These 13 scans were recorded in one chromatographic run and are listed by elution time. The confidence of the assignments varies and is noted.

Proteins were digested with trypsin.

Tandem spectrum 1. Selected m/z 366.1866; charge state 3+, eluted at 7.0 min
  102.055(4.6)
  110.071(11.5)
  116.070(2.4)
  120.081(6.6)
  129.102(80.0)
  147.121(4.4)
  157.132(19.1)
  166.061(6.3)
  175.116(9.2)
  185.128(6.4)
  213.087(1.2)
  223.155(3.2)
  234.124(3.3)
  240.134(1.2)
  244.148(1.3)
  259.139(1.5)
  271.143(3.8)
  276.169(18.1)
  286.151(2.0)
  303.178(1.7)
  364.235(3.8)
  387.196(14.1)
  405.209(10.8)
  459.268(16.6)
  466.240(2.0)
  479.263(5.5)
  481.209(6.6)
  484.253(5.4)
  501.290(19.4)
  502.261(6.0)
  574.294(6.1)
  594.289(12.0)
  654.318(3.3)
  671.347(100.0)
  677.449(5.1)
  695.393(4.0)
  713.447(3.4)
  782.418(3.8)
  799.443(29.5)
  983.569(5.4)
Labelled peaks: imm. E 102.055, imm. H 110.071, a(2) 223.155, b(4)²⁺ 240.134, y(2)-NH3 259.139, y(2) 276.169, b(3) 364.235, y(3)-H2O 387.196, y(3) 405.209, b(4) 479.263, y(4)-H2O 484.253, y(4) 502.261, b(5) 594.289
Peptide: IHLDDPETR with an M+1 precursor
Match confidence: secure
Elemental formula: C46H74N14O17
Calculated monoisotopic mass: 1094.5356 Da
Measured neutral mass: 1095.538 Da (M+1 peak)

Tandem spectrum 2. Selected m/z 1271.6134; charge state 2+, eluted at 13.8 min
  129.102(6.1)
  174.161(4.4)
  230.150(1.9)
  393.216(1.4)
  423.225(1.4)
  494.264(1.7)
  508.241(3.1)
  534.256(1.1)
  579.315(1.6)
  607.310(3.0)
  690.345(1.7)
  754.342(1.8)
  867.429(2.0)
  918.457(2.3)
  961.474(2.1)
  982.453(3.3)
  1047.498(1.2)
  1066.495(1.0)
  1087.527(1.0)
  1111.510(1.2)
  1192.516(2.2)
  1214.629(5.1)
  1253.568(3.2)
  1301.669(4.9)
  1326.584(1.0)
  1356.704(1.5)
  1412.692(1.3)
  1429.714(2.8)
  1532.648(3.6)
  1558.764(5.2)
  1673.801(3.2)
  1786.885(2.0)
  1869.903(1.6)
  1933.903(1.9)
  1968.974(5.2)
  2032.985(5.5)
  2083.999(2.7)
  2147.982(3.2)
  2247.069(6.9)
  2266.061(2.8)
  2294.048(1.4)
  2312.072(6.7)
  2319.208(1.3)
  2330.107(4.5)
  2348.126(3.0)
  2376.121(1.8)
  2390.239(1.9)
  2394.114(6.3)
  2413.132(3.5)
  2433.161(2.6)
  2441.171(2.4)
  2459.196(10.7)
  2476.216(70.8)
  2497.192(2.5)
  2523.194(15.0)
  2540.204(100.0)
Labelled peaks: y(1)-H2O 129.102, b(2) 230.150, b(3) 393.216, y(3) 423.225, y(4) 494.264, b(4) 508.241, a(5) 579.315, b(5) 607.310, b(6)-CH4SO 690.345, b(6) 754.342, b(7) 867.429, b(8)-CH4SO 918.457, y(8) 961.474, b(8) 982.453, b(9)-CH4SO 1047.498, b(9) 1111.510, y(10) 1214.629, y(11) 1301.669, b(11) 1326.584, y(12)-NH3 1412.692, y(12) 1429.714, y(13) 1558.764, y(14) 1673.801, y(15) 1786.885, y(16)-CH4SO 1869.903, y(16) 1933.903, y(17)-CH4SO 1968.974, y(17) 2032.985, y(18)-CH4SO 2083.999, y(18) 2147.982, b(19)-H2O 2247.069, y(19)-NH3 2294.048, b(20)-CH4SO 2330.107, b(20)-H2O 2376.121, b(20) 2394.114, parent 2540.204
Peptide: TKYDVM[Oxidation]IDEQSPRPNQQAFEK with an M+2 precursor
Match confidence: secure
Elemental formula: C109H170N30O38S
Calculated monoisotopic mass: 2539.2013 Da
Measured neutral mass: 2541.212 Da (M+2 peak)

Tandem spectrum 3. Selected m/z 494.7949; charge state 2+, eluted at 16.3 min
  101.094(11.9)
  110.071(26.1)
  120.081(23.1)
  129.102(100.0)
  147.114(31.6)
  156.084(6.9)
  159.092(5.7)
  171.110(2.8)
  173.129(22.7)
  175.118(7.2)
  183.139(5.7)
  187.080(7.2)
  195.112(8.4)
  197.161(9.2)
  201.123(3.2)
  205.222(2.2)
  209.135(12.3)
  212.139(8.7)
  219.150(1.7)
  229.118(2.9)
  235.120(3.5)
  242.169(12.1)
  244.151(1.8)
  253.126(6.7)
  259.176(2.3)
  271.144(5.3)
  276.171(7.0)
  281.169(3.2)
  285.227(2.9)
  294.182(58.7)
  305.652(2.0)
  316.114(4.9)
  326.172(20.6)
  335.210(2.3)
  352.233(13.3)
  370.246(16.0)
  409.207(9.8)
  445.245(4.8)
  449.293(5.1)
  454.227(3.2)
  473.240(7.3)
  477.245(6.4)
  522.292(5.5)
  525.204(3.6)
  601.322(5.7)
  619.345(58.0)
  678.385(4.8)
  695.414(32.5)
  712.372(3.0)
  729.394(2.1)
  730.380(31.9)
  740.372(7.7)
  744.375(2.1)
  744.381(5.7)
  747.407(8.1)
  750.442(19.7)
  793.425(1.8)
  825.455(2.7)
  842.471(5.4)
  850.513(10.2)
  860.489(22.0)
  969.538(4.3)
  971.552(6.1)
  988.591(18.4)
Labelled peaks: imm. F 120.081, y(1)-H2O 129.102, y(1) 147.114, int LD-CO 201.123, int LD 229.118, y(2)-H2O 276.171, y(2) 294.182, int PLD 326.172, b(3)-H2O 352.233, b(3) 370.246, y(3) 409.207, b(4)-H2O 449.293, int QPLD 454.227, int PLDF 473.240, y(4) 522.292, y(5) 619.345, b(6)-NH3 678.385, b(6) 695.414, y(6)-H2O 729.394, y(6)-NH3 730.380, y(6) 747.407, b(7)-NH3 825.455, b(7) 842.471, y(7) 860.489
Peptide: KLQPLDFK
Match confidence: secure
Elemental formula: C47H77N11O12
Calculated monoisotopic mass: 987.5753 Da
Measured neutral mass: 987.575 Da

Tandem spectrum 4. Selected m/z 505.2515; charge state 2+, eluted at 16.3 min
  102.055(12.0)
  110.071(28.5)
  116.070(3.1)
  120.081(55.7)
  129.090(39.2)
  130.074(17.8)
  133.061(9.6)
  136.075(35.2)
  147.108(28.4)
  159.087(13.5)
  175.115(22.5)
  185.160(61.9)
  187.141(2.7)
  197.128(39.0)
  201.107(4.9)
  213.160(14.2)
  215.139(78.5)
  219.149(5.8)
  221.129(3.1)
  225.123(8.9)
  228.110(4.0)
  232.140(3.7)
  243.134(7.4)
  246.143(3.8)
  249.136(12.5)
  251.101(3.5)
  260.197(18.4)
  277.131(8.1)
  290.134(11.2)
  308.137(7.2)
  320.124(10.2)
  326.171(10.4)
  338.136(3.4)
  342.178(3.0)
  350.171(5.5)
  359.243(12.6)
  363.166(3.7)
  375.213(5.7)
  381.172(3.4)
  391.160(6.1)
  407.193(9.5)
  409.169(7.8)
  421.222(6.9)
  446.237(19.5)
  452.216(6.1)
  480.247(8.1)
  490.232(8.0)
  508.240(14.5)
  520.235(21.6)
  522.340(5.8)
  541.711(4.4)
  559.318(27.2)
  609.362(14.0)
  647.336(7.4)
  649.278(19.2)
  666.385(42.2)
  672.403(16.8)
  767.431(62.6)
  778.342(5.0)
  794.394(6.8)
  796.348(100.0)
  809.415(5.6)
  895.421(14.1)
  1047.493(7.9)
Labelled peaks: imm. E 102.055, imm. F 120.081, b(2) 213.160, y(4) 520.235, y(5) 649.278, y(6)-H2O 778.342, y(6) 796.348, y(7) 895.421
Peptide: LVFETEDR with an M+1 precursor
Match confidence: probable
Elemental formula: C44H69N11O16
Calculated monoisotopic mass: 1007.4924 Da
Measured neutral mass: 1008.488 Da (M+1 peak)

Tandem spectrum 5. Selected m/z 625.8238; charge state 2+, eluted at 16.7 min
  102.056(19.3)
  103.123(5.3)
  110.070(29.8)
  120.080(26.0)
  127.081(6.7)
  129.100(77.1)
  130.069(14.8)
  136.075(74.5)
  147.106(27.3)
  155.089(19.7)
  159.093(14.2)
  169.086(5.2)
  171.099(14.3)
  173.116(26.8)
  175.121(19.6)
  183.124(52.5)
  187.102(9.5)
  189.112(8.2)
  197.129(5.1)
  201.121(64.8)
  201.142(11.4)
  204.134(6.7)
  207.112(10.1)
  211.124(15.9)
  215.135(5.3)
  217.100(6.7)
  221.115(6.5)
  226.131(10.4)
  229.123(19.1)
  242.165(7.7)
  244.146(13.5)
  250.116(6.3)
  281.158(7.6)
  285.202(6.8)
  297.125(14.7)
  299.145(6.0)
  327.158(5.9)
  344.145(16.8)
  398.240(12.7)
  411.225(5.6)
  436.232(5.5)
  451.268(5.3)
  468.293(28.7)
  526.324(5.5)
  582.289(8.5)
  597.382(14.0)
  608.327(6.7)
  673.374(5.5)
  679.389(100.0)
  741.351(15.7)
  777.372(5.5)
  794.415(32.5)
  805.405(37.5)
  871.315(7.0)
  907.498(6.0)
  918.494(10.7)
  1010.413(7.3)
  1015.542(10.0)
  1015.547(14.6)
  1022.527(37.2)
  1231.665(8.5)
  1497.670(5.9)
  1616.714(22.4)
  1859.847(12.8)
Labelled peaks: imm. Y 136.075, y(2) 204.134, a(2) 207.112, b(2)-H2O 217.100, y(8) 805.405, y(9) 918.494, y(10) 1015.542
Peptide: YAPISNIDATGK with an M+1 precursor
Match confidence: favoured
Measured neutral mass: 1249.633 Da (M+1 peak)

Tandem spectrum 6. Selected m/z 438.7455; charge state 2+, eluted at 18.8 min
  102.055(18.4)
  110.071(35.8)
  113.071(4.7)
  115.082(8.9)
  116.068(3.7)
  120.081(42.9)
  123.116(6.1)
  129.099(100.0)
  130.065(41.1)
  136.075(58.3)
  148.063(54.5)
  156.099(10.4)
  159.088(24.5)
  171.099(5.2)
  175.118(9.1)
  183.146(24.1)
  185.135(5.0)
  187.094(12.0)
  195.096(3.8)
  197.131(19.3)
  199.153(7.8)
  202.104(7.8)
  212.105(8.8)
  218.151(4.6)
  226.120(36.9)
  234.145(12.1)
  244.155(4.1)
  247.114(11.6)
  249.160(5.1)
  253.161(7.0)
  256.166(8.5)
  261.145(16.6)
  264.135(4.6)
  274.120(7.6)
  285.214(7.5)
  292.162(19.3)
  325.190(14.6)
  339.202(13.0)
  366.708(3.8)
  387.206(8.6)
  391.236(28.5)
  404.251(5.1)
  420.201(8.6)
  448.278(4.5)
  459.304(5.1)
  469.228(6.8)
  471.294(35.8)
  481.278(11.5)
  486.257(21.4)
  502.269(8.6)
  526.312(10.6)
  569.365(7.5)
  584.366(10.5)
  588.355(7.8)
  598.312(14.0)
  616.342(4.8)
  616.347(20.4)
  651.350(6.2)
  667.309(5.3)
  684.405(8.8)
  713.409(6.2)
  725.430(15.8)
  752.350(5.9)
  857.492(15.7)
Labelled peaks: imm. E 102.055, imm. Y 136.075, y(1) 148.063, y(2) 261.145, int VPQ 325.190, int PQL 339.202, b(3) 391.236, y(4)-NH3 469.228, y(4) 486.257, a(5) 588.355, b(5) 616.347
Peptide: YKVPQLE
Match confidence: probable
Elemental formula: C41H65N9O12
Calculated monoisotopic mass: 875.4753 Da
Measured neutral mass: 875.476 Da

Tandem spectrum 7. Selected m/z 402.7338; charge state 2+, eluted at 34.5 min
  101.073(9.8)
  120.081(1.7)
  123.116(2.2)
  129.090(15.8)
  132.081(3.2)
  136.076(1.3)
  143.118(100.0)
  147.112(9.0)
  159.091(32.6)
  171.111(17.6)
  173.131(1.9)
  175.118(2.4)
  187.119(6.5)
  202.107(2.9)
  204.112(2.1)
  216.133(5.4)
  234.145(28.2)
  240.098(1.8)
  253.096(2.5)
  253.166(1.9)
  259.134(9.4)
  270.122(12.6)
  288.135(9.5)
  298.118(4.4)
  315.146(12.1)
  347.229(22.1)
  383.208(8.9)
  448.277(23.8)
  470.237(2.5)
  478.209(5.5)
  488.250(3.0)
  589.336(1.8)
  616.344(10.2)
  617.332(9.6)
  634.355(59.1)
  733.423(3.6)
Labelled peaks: a(2) 143.118, y(1) 147.112, imm. W 159.091, b(2) 171.111, y(2)-H2O 216.133, y(2) 234.145, int WT-H2O 270.122, int WT 288.135, y(3) 347.229, y(4) 448.277, int WTLS 488.250, y(5)-H2O 616.344, y(5)-NH3 617.332, y(5) 634.355, y(6) 733.423
Peptide: AVWTLSK
Match confidence: secure
Elemental formula: C38H61N9O10
Calculated monoisotopic mass: 803.4541 Da
Measured neutral mass: 803.453 Da

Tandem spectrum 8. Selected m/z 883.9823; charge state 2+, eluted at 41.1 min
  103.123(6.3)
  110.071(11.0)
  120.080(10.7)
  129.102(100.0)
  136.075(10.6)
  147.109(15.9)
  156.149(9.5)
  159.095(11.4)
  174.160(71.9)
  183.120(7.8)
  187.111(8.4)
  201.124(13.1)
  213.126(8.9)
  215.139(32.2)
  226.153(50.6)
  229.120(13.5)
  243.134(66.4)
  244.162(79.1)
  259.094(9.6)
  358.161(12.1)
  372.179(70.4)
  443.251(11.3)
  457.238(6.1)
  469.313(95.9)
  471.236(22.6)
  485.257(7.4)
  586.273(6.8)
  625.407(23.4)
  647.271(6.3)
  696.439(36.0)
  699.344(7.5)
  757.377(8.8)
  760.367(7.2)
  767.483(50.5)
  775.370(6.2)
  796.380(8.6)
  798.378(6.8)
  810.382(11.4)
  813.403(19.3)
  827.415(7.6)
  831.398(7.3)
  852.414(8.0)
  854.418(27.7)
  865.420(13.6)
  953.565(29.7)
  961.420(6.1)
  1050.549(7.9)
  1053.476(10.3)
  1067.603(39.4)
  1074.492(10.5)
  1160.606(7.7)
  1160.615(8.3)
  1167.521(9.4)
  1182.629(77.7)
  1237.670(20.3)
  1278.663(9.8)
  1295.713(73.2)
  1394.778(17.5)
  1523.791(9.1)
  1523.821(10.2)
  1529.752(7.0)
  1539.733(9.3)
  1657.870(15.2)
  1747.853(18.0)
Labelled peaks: y(1)-H2O 129.102, imm. W 159.095, int EV-CO 201.124, a(2) 215.139, y(2)-H2O 226.153, int EV 229.120, b(2) 243.134, y(2) 244.162, int EE 259.094, int EEV 358.161, b(3) 372.179, a(4) 443.251, y(4) 469.313, b(4) 471.236, y(6) 625.407, y(7) 696.439, b(6) 699.344, y(8) 767.483, b(7)-NH3 796.380, b(7) 813.403, y(9) 953.565, b(9)-NH3 1053.476, y(10) 1067.603, y(11) 1182.629, y(12)-NH3 1278.663, y(12) 1295.713, y(13) 1394.778, y(14) 1523.821
Peptide: LEEVLDNWAAGVPKPK with an M+1 precursor
Match confidence: secure
Elemental formula: C81H128N20O24
Calculated monoisotopic mass: 1764.9410 Da
Measured neutral mass: 1765.950 Da (M+1 peak)

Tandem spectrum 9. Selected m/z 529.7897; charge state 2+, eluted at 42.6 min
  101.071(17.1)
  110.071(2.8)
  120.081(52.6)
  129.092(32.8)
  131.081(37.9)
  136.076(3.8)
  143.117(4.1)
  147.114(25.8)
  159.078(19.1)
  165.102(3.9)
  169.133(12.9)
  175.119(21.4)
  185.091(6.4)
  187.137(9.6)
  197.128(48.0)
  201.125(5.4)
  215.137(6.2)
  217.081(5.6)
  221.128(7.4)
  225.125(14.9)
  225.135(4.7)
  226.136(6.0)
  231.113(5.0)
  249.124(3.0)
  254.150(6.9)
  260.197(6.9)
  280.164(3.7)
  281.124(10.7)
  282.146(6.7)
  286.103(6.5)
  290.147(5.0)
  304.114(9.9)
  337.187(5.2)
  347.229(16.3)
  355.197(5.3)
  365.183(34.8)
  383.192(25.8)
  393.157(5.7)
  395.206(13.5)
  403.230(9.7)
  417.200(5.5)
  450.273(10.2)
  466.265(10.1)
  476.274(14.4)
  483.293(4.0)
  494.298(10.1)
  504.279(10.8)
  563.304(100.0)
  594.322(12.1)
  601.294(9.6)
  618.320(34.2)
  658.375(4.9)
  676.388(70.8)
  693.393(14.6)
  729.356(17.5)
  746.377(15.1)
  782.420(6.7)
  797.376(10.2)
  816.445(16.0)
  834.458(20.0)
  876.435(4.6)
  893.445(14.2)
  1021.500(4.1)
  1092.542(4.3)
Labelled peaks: y(1) 147.114, a(2) 169.133, b(2) 197.128, b(3) 254.150, b(4)-H2O 337.187, y(3) 347.229, b(4) 355.197, y(4) 476.274
Peptide: PVGTDLETVK
Match confidence: favoured
Measured neutral mass: 1057.565 Da

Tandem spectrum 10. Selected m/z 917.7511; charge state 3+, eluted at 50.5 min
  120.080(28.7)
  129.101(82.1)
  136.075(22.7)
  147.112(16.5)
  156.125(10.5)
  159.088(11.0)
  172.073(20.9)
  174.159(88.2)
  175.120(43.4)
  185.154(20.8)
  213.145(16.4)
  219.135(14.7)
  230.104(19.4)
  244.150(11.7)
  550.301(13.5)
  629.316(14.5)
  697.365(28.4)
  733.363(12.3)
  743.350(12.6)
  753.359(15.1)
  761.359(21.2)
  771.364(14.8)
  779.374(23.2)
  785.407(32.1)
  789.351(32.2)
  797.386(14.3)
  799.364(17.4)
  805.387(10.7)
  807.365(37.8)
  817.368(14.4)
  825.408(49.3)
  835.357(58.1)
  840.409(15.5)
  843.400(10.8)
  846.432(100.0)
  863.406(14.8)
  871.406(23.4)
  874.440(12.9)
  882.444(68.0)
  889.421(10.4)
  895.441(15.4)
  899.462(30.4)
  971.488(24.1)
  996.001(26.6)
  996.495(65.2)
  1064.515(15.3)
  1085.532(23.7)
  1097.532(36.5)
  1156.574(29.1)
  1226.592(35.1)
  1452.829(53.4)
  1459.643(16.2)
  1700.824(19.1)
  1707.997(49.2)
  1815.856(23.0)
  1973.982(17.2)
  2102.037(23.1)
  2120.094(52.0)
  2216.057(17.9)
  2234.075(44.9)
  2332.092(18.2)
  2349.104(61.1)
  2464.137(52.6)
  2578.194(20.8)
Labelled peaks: imm. F 120.080, imm. Y 136.075, b(2) 172.073, y(1) 175.120, y(4) 550.301, y(5) 697.365, y(14)-H2O²⁺ 771.364, y(8) 882.444, y(9) 996.495, y(10) 1097.532, y(11) 1226.592, y(17)-H2O 1973.982, y(20)-H2O 2332.092
Peptide: GNNDDNEYLRLGYETNGGAFFLDR with an M+1 precursor
Match confidence: uncertain
Lower-ranked matches: GNN[Deamidated]DDNEYLRLGYETNGGAFFLDR, outside chance; GNNDDN[Deamidated]EYLRLGYETNGGAFFLDR, outside chance
Measured neutral mass: 2750.231 Da (M+1 peak)

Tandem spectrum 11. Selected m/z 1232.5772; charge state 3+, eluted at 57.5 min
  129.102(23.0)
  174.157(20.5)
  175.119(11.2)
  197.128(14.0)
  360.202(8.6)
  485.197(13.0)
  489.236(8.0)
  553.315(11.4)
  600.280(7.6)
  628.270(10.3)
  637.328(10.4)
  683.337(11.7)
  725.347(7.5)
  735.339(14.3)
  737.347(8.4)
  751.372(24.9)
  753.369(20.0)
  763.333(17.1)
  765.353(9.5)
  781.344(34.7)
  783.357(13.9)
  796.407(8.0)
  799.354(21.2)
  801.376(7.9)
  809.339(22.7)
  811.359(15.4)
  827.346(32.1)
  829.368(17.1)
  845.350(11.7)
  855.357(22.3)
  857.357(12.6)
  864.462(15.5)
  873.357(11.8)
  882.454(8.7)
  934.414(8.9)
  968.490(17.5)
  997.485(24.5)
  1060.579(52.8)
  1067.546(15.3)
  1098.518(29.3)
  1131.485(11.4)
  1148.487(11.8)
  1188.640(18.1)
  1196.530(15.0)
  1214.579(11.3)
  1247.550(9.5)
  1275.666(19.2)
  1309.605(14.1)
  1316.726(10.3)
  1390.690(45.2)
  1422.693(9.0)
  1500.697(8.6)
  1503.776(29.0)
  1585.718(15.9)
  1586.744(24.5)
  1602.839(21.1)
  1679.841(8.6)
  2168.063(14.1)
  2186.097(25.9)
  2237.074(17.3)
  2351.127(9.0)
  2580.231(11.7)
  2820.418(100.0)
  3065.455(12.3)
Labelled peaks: y(1)-H2O 129.102, y(11)²⁺ 600.280, b(5) 628.270, y(15)²⁺ 801.376, b(11) 1196.530, b(12) 1309.605, b(13) 1422.693, y(14) 1500.697
Peptide: FVDEHPGGDEILIELGGQDATGPFDDIGHSEDAIK with an M+2 precursor
Match confidence: uncertain
Measured neutral mass: 3694.710 Da (M+2 peak)

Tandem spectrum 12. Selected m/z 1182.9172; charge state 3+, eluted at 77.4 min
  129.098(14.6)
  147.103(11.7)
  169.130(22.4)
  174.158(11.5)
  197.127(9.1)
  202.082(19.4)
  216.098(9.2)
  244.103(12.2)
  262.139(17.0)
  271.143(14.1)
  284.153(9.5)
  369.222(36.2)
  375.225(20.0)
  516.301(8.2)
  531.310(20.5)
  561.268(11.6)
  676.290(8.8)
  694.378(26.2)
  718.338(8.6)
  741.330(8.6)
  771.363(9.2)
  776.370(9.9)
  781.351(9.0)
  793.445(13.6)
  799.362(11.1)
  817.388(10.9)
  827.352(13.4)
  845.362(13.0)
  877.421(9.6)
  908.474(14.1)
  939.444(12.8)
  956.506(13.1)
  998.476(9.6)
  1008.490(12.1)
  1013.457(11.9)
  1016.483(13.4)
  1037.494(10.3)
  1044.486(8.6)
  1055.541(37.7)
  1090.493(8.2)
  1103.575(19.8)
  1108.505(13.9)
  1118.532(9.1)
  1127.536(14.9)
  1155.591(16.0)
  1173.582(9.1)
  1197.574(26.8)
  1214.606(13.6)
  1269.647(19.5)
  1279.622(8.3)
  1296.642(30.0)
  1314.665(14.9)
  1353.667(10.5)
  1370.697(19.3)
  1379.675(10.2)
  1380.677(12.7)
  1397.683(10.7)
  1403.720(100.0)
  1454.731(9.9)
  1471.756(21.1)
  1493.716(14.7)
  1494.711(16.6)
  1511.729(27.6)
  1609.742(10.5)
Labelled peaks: a(2) 216.098, y(2) 262.139, y(3) 375.225, y(5) 531.310, int PVSNY 561.268, y(6) 694.378, y(7) 793.445, y(8) 908.474, y(18)²⁺ 1016.483, y(9) 1055.541, y(21)²⁺ 1173.582, y(11) 1269.647, y(12)-NH3 1353.667, y(12) 1370.697, y(13)-NH3 1454.731, y(13) 1471.756
Peptide: ENLFFTHQLAVTNPVSNYTTN[Deamidated]VFDVYGVIDK
Match confidence: uncertain
Measured neutral mass: 3545.730 Da

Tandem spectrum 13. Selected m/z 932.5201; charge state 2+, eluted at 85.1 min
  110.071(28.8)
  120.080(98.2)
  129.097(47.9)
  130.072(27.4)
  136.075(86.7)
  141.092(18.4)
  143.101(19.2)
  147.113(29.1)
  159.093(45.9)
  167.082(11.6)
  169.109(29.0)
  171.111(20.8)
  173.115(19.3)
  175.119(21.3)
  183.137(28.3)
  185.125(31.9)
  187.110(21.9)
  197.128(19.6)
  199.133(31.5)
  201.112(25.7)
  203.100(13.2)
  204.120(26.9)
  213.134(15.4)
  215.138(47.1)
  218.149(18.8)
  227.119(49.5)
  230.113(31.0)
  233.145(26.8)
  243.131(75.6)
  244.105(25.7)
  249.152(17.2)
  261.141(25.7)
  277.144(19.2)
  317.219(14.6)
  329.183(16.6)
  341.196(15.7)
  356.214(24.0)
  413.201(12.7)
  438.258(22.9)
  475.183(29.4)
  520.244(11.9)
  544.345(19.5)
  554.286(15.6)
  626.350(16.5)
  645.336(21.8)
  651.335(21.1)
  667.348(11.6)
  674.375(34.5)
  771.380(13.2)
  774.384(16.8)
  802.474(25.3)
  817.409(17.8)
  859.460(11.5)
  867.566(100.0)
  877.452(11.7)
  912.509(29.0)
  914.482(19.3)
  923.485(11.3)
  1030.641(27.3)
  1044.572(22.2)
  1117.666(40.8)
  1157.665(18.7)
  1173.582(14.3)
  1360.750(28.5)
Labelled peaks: imm. F 120.080, imm. Y 136.075, y(1) 147.113, y(2)-NH3 187.110, a(2) 215.138, b(2) 243.131, y(3) 317.219, b(3) 356.214, y(5) 544.345, y(8) 867.566, y(9) 1030.641, y(10) 1117.666, y(12) 1360.750
Peptide: ELLFNESYPLLNILGK with an M+1 precursor
Match confidence: secure
Elemental formula: C88H139N19O25
Calculated monoisotopic mass: 1862.0190 Da
Measured neutral mass: 1863.026 Da (M+1 peak)